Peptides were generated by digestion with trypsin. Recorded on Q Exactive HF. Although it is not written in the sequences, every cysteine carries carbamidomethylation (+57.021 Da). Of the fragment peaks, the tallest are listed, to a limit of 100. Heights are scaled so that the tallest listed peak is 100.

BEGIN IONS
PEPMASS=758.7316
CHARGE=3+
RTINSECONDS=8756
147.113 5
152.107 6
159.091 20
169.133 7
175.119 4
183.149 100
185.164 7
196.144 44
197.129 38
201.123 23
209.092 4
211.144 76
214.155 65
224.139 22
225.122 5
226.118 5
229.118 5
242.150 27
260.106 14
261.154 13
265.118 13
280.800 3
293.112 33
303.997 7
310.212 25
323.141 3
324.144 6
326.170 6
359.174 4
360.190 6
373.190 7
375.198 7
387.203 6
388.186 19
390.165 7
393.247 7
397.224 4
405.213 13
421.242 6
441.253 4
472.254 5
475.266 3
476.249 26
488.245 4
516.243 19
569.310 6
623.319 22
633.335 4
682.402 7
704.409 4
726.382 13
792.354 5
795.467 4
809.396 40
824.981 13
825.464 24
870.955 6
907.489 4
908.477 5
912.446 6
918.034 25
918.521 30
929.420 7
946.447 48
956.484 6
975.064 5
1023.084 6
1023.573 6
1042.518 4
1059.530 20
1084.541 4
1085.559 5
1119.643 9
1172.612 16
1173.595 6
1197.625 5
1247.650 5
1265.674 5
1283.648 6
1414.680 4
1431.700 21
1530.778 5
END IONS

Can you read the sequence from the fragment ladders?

The precursor has m/z 758.7316 and charge 3+, which gives a neutral mass of 2273.173 Da.

y-ion ladder, read starting at the C-terminus, from H2O plus a proton (19.018):
y1 147.113: +128.095 = K
y2 261.154: +114.041 = N
y3 375.198: +114.044 = N
y4 476.249: +101.051 = T
y5 623.319: +147.070 = F
y6 809.396: +186.077 = W
y7 946.447: +137.051 = H
y8 1059.530: +113.083 = L/I
y9 1172.612: +113.082 = L/I
y11 1431.700: +259.088 = a gap that may be C(+57.02) + V, or M + Q (this step gives no order)
y12 1530.778: +99.078 = V
Subtract the last y ion from the whole peptide (MH+): 743.40 = a gap, not read here

Reading the b ions from the N-terminus, with a proton (1.007) as the start:
b2 242.150: +241.143 = a gap that may be L/I + Q (this step gives no order)
b3 405.213: +163.063 = Y

From b 405.213, y 1530.778 and the neutral mass: 339.20 = a gap, not read here

Together the steps give [gap 241.143]Y[gap 339.20]V[gap 259.088]LLHWFTNNK, with each open stretch written as its mass. L stands for leucine or isoleucine, which have the same mass.

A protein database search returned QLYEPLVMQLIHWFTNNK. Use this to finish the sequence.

241.143: QL, 241.143 by calculation
339.20: EPL, 339.179 by calculation
259.088: MQ, 259.099 by calculation
The peptide's calculated mass is 2273.167 Da.

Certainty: 99%
Peak annotations:
183.149,internal-PL-CO
211.144,internal-PL
214.155,a2
946.447,y7
809.396,y6
293.112,internal-YE
242.150,b2
476.249,y4
310.212,internal-PLV
825.464,b7-H2O
623.319,y5
224.139,b2-H2O
1431.700,y11
1059.530,y8
159.091,imm W
516.243,b4-H2O
388.186,b3-NH3
1172.612,y9
260.106,internal-MQ
405.213,b3
726.382,b6-H2O
265.118,internal-YE-CO
261.154,y2
373.190,internal-MQL
929.420,y7-NH3
375.198,y3
390.165,internal-YEP
569.310,internal-PLVMQ
956.484,b8-H2O
387.203,b3-H2O
324.144,internal-HW
1283.648,y10-NH3
870.955,y14++
472.254,internal-LVMQ
225.122,b2-NH3
1530.778,y12
1197.625,b10-H2O
147.113,y1
792.354,y6-NH3
359.174,internal-VMQ
1084.541,b9-H2O
1414.680,y11-NH3
1042.518,y8-NH3
441.253,internal-PLVM